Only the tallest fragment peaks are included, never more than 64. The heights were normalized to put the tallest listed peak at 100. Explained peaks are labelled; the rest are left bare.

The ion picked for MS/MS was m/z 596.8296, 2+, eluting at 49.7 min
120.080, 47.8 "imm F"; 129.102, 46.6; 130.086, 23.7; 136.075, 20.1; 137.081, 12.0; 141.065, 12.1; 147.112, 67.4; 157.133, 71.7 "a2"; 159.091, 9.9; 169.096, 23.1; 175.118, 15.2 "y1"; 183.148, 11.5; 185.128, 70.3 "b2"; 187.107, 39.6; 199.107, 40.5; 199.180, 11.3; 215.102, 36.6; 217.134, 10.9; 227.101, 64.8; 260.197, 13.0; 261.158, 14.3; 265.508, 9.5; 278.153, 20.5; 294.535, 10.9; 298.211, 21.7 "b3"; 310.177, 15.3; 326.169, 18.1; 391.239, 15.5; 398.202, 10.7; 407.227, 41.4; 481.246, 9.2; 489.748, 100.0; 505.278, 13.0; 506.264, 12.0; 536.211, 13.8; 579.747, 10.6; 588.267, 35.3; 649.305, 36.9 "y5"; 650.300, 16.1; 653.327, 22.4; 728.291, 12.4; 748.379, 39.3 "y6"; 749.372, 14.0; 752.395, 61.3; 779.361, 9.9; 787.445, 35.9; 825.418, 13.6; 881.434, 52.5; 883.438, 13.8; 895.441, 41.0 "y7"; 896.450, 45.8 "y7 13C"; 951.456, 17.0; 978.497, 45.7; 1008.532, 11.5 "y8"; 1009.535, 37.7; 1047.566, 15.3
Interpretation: ALLFVIC[Carbamidomethyl]NSR [0.99]
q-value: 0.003 | Source protein: Integrator complex subunit 1 RPB2-binding domain-containing protein (ints-1, O01483) | Position in protein: 160-169

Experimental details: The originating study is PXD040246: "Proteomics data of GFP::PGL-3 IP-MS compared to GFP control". Taxonomy: Caenorhabditis elegans. Proteins were proteolysed with trypsin. Measured on Orbitrap Exploris 480 (HCD).